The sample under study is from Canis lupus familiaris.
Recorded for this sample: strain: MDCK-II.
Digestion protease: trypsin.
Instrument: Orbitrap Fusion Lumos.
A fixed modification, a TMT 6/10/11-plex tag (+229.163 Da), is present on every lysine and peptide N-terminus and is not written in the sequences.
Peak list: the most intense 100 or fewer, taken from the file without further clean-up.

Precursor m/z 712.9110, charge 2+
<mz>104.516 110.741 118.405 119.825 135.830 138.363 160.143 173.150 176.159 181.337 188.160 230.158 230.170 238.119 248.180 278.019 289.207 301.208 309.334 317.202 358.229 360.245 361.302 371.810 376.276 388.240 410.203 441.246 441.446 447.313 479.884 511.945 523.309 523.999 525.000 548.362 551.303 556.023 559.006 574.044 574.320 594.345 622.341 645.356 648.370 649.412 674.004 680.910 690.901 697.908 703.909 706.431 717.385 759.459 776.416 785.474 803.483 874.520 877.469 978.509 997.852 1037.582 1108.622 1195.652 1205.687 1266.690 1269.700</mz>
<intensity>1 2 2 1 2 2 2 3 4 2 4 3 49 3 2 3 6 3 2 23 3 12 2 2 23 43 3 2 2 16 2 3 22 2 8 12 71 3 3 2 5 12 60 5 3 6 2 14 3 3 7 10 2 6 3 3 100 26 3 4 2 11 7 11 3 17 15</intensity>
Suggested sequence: SAYAPGTTAK
P(correct): 0.99
Competing matches: n/a
Theoretical neutral mass: 1423.8077 Da
Intensity explained: 76%
Bond coverage: 9 of 9
Taxon: Canis lupus
Measured neutral mass: 1423.807 Da
Order not shown by the fragments: none
Peak labels:
intact tag	230.170
a1	289.207
b1	317.202
a2	360.245
y1	376.276
b2	388.240
y2	447.313
a3	523.309
y3	548.362
b3	551.303
a4	594.345
b4	622.341
y4	649.412
p-H2O²⁺	703.909
y5	706.431
b6	776.416
y6-H2O	785.474
y6	803.483
y7	874.520
b7	877.469
b8	978.509
y8	1037.582
y9	1108.622